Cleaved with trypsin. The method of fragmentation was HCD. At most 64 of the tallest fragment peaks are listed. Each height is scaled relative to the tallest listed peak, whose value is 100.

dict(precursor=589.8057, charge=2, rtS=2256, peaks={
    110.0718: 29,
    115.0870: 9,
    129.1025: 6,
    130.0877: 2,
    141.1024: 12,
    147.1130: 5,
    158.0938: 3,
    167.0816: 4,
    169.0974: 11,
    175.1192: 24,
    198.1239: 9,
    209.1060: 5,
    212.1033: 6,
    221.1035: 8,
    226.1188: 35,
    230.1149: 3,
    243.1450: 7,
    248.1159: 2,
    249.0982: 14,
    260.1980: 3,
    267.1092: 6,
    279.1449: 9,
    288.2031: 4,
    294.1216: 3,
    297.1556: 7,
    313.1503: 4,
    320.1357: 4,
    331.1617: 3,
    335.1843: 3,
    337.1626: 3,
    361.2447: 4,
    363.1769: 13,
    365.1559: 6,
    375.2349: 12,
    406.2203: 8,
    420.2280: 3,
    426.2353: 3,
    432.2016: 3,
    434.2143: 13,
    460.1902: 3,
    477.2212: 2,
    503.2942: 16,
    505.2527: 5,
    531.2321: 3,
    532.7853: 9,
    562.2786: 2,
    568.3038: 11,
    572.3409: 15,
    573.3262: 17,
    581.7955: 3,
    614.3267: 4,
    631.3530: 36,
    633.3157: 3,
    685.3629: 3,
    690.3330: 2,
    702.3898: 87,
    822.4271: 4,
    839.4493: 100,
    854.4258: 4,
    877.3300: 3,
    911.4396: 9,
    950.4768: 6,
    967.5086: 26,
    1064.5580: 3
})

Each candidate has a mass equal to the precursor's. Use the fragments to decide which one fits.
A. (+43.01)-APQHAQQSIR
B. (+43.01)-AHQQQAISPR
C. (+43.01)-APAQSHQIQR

Answer: A ((+43.01)-APQHAQQSIR).

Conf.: almost certain, 99%
Annotated peaks: 110.0718 immonium H, 158.0938 y1-NH3, 175.1192 y1, 198.1239 internal PQ-CO, 212.1033 b2, 226.1188 internal PQ, 288.2031 y2, 337.1626 internal QHA, 363.1769 internal PQH, 375.2349 y3, 420.2280 y7 2+, 434.2143 internal PQHA, 460.1902 b4-NH3, 477.2212 b4, 503.2942 y4, 531.2321 b5-NH3, 532.7853 y9 2+, 614.3267 y5-NH3, 631.3530 y5, 685.3629 y6-NH3, 690.3330 internal PQHAQQ, 702.3898 y6, 822.4271 y7-NH3, 839.4493 y7, 950.4768 y8-NH3, 967.5086 y8, 1064.5580 y9